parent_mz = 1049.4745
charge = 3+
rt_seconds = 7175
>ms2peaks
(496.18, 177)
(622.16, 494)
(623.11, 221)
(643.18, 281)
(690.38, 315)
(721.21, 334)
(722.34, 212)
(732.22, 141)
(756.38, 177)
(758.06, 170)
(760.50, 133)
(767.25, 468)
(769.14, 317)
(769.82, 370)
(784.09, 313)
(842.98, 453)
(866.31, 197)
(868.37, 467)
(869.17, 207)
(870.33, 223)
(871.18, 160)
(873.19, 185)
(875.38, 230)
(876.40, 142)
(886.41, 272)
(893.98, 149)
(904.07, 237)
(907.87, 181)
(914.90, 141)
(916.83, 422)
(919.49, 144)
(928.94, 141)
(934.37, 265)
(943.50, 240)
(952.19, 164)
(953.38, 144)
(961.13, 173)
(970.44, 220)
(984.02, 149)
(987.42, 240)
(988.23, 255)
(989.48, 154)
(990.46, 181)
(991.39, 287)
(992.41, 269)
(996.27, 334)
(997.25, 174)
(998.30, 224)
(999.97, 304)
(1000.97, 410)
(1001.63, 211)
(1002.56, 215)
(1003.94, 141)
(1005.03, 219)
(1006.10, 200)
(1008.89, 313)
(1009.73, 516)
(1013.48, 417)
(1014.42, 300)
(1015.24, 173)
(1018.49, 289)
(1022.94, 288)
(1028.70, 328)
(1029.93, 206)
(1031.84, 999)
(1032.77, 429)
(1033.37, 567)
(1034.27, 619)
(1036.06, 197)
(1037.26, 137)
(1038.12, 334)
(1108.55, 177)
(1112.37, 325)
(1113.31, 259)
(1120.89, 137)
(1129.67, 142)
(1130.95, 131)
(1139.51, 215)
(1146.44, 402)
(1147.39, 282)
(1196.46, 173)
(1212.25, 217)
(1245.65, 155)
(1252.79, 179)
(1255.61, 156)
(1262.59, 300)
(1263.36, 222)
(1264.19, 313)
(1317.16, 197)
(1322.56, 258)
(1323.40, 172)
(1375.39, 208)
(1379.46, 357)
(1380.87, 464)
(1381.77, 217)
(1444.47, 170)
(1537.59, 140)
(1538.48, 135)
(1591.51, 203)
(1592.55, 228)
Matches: {"[+57.0215]-FYQFLNYLDGGSFGTGPIDEFVDAM[+15.9949]NR": "75%", "none of these": "25%"}
Measured neutral mass: 3145.402 Da
Fragment ions:
m/z 496.18: b(3)
m/z 622.16: y(5)
m/z 623.11: y(5) 13C
m/z 643.18: b(4)
m/z 690.38: y(12)++
m/z 721.21: y(6)
m/z 769.82: y(14)++
m/z 842.98: y(15)++
m/z 868.37: y(7)
m/z 870.33: b(6)
m/z 871.18: b(6) 13C
m/z 886.41: y(16)++
m/z 914.90: y(17)++
m/z 943.50: y(18)++
m/z 1000.97: y(19)++
m/z 1008.89: b(18)-H2O++
m/z 1033.37: b(7)
m/z 1112.37: y(9)
m/z 1113.31: y(9) 13C
m/z 1146.44: b(8)
m/z 1147.39: b(8) 13C
m/z 1196.46: y(22)++
m/z 1252.79: y(23)++
m/z 1322.56: y(11)
m/z 1323.40: y(11) 13C
m/z 1379.46: y(12)
m/z 1537.59: y(14)
m/z 1538.48: y(14) 13C

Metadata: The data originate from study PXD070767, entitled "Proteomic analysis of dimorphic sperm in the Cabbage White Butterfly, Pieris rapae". Organism(s): Pieris rapae rapae. The study characterizes the sperm proteome of the Cabbage White butterfly, comparing fertilizing eupyrene sperm with anucleate apyrene sperm. Sperm morphs were separated by panning from wild-caught adult males, pooled three males per biological replicate (six per morph), and analyzed label-free with technical replicates. The sample: health: wild-caught adult male. Protease: trypsin. Note that the data were acquired on Orbitrap Fusion Lumos with CID fragmentation. Fragment masses are of low resolution, good to about 0.5 m/z.